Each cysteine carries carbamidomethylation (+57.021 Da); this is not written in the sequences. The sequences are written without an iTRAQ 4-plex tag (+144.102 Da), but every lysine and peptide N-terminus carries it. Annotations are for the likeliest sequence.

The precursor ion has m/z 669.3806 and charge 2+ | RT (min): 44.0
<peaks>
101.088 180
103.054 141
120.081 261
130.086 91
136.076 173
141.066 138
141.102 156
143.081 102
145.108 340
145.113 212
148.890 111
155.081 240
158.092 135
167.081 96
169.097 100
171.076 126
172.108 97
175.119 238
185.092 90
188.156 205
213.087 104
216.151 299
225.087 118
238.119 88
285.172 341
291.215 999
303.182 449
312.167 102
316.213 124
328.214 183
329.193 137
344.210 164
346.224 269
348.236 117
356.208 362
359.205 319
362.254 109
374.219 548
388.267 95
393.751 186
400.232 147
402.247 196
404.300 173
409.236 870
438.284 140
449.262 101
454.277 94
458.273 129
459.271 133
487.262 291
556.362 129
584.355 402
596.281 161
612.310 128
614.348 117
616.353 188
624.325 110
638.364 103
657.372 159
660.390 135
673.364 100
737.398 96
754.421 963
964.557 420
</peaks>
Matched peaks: y1 +R (175.119), y3 +PG (329.193), y4 +A (400.232), y5 +S (487.262), y7 +GL (657.372), y8 +P (754.421), y10 +PL (964.557), b1 +A (216.151), b2 +S (303.182), b3 +A (374.219), b5 +PL (584.355), y1-NH3 (158.092), y3-NH3 (312.167), y8-NH3 (737.398), b2-H2O (285.172), b3-H2O (356.208), a3 (346.224), a5 (556.362), prec-H2O²⁺ (660.390)
Interpretation: ASAPLPGLSAPGR
Estimated probability: 99%
Chemical formula: C56[13C]3H100N17[15N]O17; Monoisotopic mass: 1336.7585 Da; Precursor mass error: -8.8 ppm; Explained intensity: 41%; Bonds covered: 9 of 12; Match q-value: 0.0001; From protein: Heat shock protein beta-6 (HSPB6, O14558); Protein positions: 15-27; Order not shown by the fragments: P4-L5, G7-L8, P11-G12

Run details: Sample source (organism): Homo sapiens. The study examines the proteomic basis of intracranial aneurysm formation, rupture and subsequent cerebral vasospasm. Pooled brain vessel tissue and serum from three patient subgroups with intracranial aneurysm and a control group without cerebrovascular disorder were compared by iTRAQ labelling, with each run holding all four groups. Recorded for this sample: material: brain vessel tissue; groups in itraq mix: control and three intracranial aneurysm subgroups (pooled). The peptides result from digestion with trypsin. Fragmentation: HCD; instrument: LTQ Orbitrap.